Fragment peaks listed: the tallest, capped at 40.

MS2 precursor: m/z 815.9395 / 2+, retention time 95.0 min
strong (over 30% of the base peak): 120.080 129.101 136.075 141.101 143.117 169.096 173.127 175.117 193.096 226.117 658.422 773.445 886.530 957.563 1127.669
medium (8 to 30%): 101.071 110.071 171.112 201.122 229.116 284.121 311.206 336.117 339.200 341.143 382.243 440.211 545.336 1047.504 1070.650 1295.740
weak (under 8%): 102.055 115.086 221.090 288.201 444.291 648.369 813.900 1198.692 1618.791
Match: GYDPAGLALDITGVIR
Estimated confidence: 99%
Elemental formula: C73H119N19O23; Precursor error: -5.0 ppm; Share of listed intensity explained: 73%; Bond coverage: 12 of 15; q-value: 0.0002; From protein: Hydrolase (SCO3566, Q9X931); Residues: 100-115; Precursor neutral mass: 1629.864 Da
Peak assignments: 136.075 imm(Y), 141.101 internal-PA-CO, 143.117 internal-GL-CO, 169.096 internal-PA, 171.112 internal-GL, 175.117 y1, 193.096 a2, 201.122 internal-LD-CO, 221.090 b2, 226.117 internal-PAG, 229.116 internal-LD, 284.121 internal-DPA, 288.201 y2, 336.117 b3, 339.200 internal-PAGL, 341.143 internal-DPAG, 444.291 y4, 545.336 y5, 658.422 y6, 773.445 y7, 886.530 y8, 957.563 y9, 1070.650 y10, 1127.669 y11

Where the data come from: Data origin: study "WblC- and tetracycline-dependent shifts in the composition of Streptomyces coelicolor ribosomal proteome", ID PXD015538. The sample was sourced from Streptomyces coelicolor A3(2). The sample: strain: A3(2); material: 70S ribosome fraction; genotype: wild type; treatment: untreated. enzyme=trypsin. How were the spectra acquired? On Q Exactive, using HCD.